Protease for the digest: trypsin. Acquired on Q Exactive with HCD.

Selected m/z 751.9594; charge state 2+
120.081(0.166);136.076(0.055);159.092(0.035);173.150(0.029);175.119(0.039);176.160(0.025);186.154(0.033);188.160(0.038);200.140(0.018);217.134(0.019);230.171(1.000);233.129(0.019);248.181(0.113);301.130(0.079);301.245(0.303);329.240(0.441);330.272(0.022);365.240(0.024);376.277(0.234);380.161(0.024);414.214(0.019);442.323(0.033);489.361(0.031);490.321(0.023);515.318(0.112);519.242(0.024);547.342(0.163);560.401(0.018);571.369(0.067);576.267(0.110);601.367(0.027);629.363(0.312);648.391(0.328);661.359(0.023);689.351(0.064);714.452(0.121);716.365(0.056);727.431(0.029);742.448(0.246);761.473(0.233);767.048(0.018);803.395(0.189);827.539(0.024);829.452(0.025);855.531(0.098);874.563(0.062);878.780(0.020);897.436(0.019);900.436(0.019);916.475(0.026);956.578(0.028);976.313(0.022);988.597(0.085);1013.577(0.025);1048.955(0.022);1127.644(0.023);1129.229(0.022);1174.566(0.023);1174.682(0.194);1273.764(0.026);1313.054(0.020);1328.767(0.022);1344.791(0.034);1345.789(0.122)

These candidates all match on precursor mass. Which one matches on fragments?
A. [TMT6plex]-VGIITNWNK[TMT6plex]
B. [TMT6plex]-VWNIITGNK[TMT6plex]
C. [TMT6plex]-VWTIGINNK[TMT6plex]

Select B ([TMT6plex]-VWNIITGNK[TMT6plex]). How many b and y ions does each candidate match? 5 for A, 15 for B and 7 for C.

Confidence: 0.99
Fragment assignments:
  376.28 y1
  490.32 y2
  547.34 y3
  648.39 y4
  761.47 y5
  874.56 y6
  988.60 y7
  1174.68 y8
  329.24 b1
  515.32 b2
  629.36 b3
  742.45 b4
  855.53 b5
  956.58 b6
  1127.64 b8
  301.25 a1
  601.37 a3
  714.45 a4
  827.54 a5
  301.13 WN internal
  414.21 WNI internal
  159.09 immonium W
  230.17 intact tag